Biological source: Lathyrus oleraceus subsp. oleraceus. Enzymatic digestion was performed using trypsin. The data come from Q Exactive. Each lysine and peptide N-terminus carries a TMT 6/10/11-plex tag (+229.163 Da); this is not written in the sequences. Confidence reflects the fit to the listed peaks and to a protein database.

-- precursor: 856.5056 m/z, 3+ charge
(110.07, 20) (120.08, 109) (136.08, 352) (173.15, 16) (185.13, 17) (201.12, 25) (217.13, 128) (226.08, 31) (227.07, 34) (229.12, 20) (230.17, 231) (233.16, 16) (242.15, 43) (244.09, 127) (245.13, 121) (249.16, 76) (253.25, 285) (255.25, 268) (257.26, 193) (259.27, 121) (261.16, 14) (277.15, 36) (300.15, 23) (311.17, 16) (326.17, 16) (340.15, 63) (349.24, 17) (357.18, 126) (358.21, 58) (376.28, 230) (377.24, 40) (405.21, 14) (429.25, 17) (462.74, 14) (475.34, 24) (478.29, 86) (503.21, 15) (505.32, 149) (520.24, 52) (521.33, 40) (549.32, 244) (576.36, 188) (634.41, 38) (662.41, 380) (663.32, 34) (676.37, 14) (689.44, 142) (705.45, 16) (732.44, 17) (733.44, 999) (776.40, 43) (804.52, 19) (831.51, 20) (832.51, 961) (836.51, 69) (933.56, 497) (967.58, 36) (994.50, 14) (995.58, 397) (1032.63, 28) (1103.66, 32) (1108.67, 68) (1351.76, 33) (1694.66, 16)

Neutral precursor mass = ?
Subtract 1.00728 from the m/z and multiply the result by 3: 2566.495 Da.

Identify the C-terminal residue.
K, that is, lysine.

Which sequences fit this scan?
- FTAIAVYLQDIAVPFLAEK (99%)

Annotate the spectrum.
immonium F (120.08); immonium Y (136.08); int. AI (185.13); int. DI-CO (201.12); int. PF-CO (217.13); int. DI (229.12); intact tag (230.17); int. FL-CO (233.16); int. LQ (242.15); int. QD (244.09); int. PF (245.13); int. YL-CO (249.16); int. FL (261.16); int. YL (277.15); int. DIA (300.15); a1 (349.24); int. LQD (357.18); int. PFL (358.21); y1 (376.28); b1 (377.24); int. YLQ (405.21); int. PFLA (429.25); b2 (478.29); y2 (505.32); int. YLQD (520.24); a3 (521.33); b3 (549.32); y3 (576.36); a4 (634.41); b4 (662.41); y4 (689.44); a5 (705.45); b5 (733.44); a6 (804.52); b6 (832.51); y5 (836.51); y6 (933.56); a7 (967.58); b7 (995.58); y7 (1032.63); y8 (1103.66); b8 (1108.67); b10 (1351.76)

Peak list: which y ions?
y1, y2, y3, y4, y5, y6, y7 and y8.

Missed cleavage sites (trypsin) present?
No, none.

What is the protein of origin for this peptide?
Chalcone-flavonone isomerase family protein (KIW84_066409, A0A9D5ABK6, Pisum sativum), residues 48 to 66.